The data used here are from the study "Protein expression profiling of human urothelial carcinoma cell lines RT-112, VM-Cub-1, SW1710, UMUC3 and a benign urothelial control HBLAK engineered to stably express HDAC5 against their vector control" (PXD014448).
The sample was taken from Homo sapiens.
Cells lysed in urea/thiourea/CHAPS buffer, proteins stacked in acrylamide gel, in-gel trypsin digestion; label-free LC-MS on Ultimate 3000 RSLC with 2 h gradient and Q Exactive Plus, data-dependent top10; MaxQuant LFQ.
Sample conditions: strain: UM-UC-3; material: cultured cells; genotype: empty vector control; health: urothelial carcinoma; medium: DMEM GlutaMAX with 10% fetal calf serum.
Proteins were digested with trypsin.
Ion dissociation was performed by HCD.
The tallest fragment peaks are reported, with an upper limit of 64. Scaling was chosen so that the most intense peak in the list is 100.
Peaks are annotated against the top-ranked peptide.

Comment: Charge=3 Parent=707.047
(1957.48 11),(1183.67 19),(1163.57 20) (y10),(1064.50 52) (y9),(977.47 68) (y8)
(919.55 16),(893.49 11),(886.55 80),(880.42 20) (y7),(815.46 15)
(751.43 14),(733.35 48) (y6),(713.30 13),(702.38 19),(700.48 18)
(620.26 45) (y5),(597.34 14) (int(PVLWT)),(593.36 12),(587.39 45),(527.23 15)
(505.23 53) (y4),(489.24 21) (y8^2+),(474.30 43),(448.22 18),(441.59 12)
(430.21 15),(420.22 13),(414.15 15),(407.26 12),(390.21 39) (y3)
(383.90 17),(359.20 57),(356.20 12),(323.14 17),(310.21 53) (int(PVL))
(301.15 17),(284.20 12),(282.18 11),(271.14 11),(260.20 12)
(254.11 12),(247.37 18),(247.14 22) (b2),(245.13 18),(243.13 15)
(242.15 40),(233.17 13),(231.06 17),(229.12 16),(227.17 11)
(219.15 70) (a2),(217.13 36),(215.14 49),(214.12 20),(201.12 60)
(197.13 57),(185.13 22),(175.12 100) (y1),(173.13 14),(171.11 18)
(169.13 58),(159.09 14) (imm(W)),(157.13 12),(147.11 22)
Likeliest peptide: VFPVLWTLVSPFIDDNTR
Certainty: 0.99
Mods: none | Calculated mass: 2118.1150 Da | Intensity explained: 37% | Bond coverage: 10 of 17 | Protein match: SEC14-like protein 1 (SEC14L1, Q92503) | Location: 440-457 | Residues the ladder does not order: V1-F2, P3-L8, N16-T17